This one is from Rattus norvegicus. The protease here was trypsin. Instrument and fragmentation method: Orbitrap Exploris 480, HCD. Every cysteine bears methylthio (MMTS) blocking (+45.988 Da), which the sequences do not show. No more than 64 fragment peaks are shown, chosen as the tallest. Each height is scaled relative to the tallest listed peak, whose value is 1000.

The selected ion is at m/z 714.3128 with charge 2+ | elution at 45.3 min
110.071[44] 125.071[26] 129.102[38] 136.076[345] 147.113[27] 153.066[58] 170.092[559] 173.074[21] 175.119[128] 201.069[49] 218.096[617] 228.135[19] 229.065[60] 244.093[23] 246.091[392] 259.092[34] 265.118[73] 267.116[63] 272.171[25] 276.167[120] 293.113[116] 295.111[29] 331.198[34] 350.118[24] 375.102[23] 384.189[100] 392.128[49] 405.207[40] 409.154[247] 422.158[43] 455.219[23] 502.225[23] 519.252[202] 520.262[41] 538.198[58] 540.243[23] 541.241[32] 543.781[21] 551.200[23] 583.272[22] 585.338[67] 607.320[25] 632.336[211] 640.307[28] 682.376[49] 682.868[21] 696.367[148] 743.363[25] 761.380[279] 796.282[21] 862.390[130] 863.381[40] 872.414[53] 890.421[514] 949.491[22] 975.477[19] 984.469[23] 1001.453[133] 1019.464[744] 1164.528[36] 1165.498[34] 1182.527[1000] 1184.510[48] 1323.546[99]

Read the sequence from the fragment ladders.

The neutral mass of the precursor (m/z 714.3128, 2+) is 1426.611 Da.

y ladder from the C-terminus, baseline water + proton = 19.018:
y1 175.119: +156.101 = R
y2 276.167: +101.048 = T
y3 405.207: +129.040 = E
y4 519.252: +114.045 = N
y5 632.336: +113.084 = L/I
y6 761.380: +129.044 = E
y7 890.421: +129.041 = E
y8 1019.464: +129.043 = E
y9 1182.527: +163.063 = Y
Step from the final y ion to the whole peptide (MH+): 245.09 = maybe M + N; order not shown

Take a proton (1.007) as the start and read the b series from the N-terminus:
b2 246.091: +245.084 = maybe M + N; order not shown
b3 409.154: +163.063 = Y
b4 538.198: +129.044 = E
b6 796.282: +258.084 = perhaps E + E

Combined: [245.084 Da]YEEELNETR. These steps give only the mass of each gap. Read L as L or I.

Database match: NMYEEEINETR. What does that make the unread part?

The gap of 245.084 is NM, calculated 245.083.
Its calculated mass is 1426.603 Da, and the precursor gives 1426.611.

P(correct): 99%
What each peak is: 136.076 = immonium Y | 175.119 = y1 | 218.096 = a2 | 228.135 = IN internal | 229.065 = b2-NH3 | 244.093 = NE internal | 246.091 = b2 | 259.092 = EE internal | 265.118 = YE-CO internal | 267.116 = MY-CO internal | 276.167 = y2 | 293.113 = YE internal | 295.111 = MY internal | 392.128 = b3-NH3 | 405.207 = y3 | 409.154 = b3 | 422.158 = YEE internal | 502.225 = y4-NH3 | 519.252 = y4 | 538.198 = b4 | 551.200 = YEEE internal | 632.336 = y5 | 743.363 = y6-H2O | 761.380 = y6 | 796.282 = b6 | 872.414 = y7-H2O | 890.421 = y7 | 1001.453 = y8-H2O | 1019.464 = y8 | 1165.498 = y9-NH3 | 1182.527 = y9